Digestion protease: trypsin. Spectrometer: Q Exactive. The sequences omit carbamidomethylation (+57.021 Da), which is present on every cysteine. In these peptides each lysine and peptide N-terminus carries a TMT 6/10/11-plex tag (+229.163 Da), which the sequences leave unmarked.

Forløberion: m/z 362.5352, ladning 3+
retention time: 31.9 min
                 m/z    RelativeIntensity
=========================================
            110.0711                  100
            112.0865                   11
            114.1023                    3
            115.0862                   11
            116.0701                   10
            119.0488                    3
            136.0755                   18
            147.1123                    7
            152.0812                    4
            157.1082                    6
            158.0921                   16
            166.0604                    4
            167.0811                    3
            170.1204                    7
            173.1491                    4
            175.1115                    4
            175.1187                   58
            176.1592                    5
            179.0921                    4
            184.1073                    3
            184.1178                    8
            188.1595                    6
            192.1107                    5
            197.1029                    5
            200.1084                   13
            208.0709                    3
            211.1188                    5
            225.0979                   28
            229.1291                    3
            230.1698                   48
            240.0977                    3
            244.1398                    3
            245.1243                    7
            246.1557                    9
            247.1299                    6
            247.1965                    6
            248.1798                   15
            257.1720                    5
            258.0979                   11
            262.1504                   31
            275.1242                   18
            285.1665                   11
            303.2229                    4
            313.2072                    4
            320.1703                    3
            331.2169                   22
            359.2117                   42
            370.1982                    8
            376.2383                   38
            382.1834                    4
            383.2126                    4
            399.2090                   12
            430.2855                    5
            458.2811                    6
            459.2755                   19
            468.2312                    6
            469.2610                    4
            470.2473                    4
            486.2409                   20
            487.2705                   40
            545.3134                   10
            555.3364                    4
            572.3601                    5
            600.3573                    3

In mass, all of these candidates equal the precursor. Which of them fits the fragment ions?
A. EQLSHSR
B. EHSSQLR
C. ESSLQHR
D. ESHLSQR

Option A.

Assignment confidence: 0.99
Marked peaks:
110.07 Imm-H
112.09 Imm-R-NH3
157.11 y1-H2O
158.09 y1-NH3
175.12 y1
197.10 internal-SH-CO
200.11 y3++
225.10 internal-SH
230.17 whole tag
244.14 y2-H2O
245.12 y2-NH3
262.15 y2
331.22 a1
359.21 b1
382.18 y3-NH3
399.21 y3
459.28 a2
468.23 y4-H2O
469.26 b2-H2O
470.25 b2-NH3
486.24 y4
487.27 b2
572.36 a3
600.36 b3